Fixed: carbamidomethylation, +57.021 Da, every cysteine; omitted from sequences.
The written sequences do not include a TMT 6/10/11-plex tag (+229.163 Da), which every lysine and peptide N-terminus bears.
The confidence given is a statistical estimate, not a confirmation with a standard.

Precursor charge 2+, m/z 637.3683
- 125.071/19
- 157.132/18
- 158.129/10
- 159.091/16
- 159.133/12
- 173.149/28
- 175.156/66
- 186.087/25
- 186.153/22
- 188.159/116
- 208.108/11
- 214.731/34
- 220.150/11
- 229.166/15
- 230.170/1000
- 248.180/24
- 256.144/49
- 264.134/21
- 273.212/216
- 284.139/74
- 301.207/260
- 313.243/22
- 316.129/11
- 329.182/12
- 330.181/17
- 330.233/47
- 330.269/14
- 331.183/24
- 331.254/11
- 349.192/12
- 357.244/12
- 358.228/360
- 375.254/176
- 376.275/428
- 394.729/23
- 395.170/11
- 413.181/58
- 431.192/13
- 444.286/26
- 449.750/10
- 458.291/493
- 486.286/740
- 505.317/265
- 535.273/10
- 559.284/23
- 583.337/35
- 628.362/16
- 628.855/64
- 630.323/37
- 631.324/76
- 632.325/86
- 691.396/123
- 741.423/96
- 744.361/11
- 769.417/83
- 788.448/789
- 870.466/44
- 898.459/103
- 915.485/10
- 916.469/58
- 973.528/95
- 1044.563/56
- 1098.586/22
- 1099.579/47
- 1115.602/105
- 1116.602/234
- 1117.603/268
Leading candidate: AGQPWEK
ID confidence: 0.99
Modified residues: only the fixed ones; Precursor error: -0.9 ppm; Explained intensity: 76%; Bond coverage: 6 of 6; Precursor neutral mass: 1272.722 Da; Residues whose order the peaks leave open: none
What each peak is:
159.091	Imm-W
186.087	int(GQ)
230.170	whole tag
256.144	int(PW-CO)
273.212	a1
284.139	int(PW)
301.207	b1
316.129	int(WE)
330.233	a2
358.228	b2
376.275	y1
394.729	y4²⁺
395.170	int(PWE-H2O)
413.181	int(PWE)
449.750	y5-H2O²⁺
458.291	a3
486.286	b3
505.317	y2
583.337	b4
628.362	parent-H2O²⁺
628.855	parent-NH3²⁺
691.396	y3
741.423	a5
769.417	b5
788.448	y4
870.466	a6
898.459	b6
973.528	y6

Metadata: Proteins were cut into peptides with trypsin.